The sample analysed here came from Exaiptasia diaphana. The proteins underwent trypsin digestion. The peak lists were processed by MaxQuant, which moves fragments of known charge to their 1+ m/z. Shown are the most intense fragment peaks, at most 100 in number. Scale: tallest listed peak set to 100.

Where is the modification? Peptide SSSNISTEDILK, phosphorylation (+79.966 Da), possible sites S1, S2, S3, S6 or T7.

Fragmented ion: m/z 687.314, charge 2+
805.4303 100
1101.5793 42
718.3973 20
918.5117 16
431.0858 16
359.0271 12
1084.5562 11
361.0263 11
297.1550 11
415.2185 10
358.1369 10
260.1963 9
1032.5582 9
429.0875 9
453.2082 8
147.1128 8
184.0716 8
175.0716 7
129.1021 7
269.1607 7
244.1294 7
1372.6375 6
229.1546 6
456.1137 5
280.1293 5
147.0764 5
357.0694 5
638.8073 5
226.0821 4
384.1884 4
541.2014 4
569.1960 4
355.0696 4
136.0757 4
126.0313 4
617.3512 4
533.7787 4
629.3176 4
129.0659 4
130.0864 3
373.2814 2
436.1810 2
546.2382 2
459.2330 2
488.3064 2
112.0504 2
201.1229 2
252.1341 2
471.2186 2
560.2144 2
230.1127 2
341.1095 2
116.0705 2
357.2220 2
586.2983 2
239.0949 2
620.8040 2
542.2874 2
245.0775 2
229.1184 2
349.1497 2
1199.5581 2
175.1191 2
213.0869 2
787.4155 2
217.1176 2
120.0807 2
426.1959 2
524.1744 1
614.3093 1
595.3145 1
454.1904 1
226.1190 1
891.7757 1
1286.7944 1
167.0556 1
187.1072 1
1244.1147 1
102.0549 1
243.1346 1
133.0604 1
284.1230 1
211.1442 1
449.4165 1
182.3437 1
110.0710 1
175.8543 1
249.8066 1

The modification sits at S3, so the peptide is SSS[Phospho]NISTEDILK. The modification must be on S3, not on S2, to fit b2 at 175.0716 and y10 at 1199.5581. Agreement with b2 at 175.0716 and y10 at 1199.5581 is found for S3 but not for S1. The modification must be on S3, not on S6, to fit y7 at 805.4303, y8 at 918.5117 and y9 at 1032.5582.

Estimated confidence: very high
Matched peaks:
y7 805.4303
y10-H3PO4 1101.5793
y6 718.3973
y8 918.5117
b4-H3PO4 358.1369
y2 260.1963
y9 1032.5582
y1 147.1128
b2 175.0716
y1-H2O 129.1021
b4 456.1137
a2 147.0764
a5 541.2014
b5 569.1960
y5 617.3512
y1-NH3 130.0864
y3 373.2814
y4 488.3064
IS internal 201.1229
b5-H3PO4 471.2186
ED internal 245.0775
DI internal 229.1184
y10 1199.5581
y7-H2O 787.4155
immonium E 102.0549